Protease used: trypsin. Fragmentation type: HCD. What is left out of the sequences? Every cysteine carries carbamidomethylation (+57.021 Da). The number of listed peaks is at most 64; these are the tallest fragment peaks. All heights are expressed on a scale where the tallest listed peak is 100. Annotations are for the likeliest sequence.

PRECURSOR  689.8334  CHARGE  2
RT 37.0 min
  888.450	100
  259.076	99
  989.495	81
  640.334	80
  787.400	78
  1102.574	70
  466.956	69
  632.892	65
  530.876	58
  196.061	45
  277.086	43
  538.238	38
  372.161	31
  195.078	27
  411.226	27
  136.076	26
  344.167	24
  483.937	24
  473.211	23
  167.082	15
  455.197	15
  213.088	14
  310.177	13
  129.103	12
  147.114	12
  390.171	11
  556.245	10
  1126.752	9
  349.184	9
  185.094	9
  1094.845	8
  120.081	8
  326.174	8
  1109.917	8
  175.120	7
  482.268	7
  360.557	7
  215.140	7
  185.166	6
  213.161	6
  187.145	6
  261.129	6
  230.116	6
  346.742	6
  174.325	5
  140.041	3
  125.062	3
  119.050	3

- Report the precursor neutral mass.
  1377.652 Da, from (m/z − 1.00728) × 2.

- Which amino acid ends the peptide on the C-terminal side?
  K, that is, lysine.

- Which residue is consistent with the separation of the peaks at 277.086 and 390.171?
  Observed difference: 113.085. Matching residue: leucine or isoleucine (L/I). Residue mass: 113.084.

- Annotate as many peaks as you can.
  y1 +K at 147.114 | y2 +Y at 310.177 | y3 +T at 411.226 | y6 +GTA at 640.334 | y7 +F at 787.400 | y8 +T at 888.450 | y9 +T at 989.495 | y10 +L at 1102.574 | b2 +EM[Oxidation] at 277.086 | b3 +L at 390.171 | y1-H2O at 129.103 | b2-CH4SO at 213.088 | b2-H2O at 259.076 | b3-CH4SO at 326.174 | b3-H2O at 372.161 | b4-H2O at 473.211 | LT-CO internal at 187.145 | LT internal at 215.140 | GTA internal at 230.116 | M[Oxidation]L internal at 261.129 | imm. F at 120.081 | imm. Y at 136.076

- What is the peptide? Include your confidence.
  EM[Oxidation]LTTFGTATYK (confidence 0.99)